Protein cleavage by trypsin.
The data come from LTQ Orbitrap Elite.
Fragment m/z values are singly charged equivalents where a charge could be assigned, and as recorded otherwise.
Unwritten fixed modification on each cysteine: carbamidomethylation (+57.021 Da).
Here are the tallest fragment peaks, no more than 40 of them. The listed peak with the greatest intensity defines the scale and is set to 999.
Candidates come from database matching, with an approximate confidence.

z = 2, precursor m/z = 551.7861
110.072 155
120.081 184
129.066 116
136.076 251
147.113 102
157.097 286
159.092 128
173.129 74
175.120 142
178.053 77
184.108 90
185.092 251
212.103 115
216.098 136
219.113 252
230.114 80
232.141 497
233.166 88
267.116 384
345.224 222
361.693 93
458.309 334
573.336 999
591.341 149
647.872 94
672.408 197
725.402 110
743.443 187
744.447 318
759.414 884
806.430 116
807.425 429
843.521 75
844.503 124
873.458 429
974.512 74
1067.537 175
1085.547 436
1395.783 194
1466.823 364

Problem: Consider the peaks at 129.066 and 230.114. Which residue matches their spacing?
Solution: Delta = 101.048; match: threonine (T) (residue mass 101.048).

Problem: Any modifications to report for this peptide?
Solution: The answer is no.

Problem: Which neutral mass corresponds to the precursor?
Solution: Multiplying (m/z − 1.00728) by 2 gives a neutral mass of 1101.558 Da.

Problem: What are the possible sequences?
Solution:
- GATNWDLIGR, 99%

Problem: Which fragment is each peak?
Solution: 129.066 (b2), 159.092 (Imm-W), 175.120 (y1), 212.103 (b3-H2O), 216.098 (internal-TN), 230.114 (b3), 232.141 (y2), 345.224 (y3), 458.309 (y4), 573.336 (y5), 759.414 (y6), 873.458 (y7), 974.512 (y8)

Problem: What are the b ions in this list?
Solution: b2 and b3.

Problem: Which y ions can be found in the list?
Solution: y1, y2, y3, y4, y5, y6, y7 and y8.

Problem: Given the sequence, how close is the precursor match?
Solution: With a calculated m/z of 551.7856, the error comes to +0.9 ppm.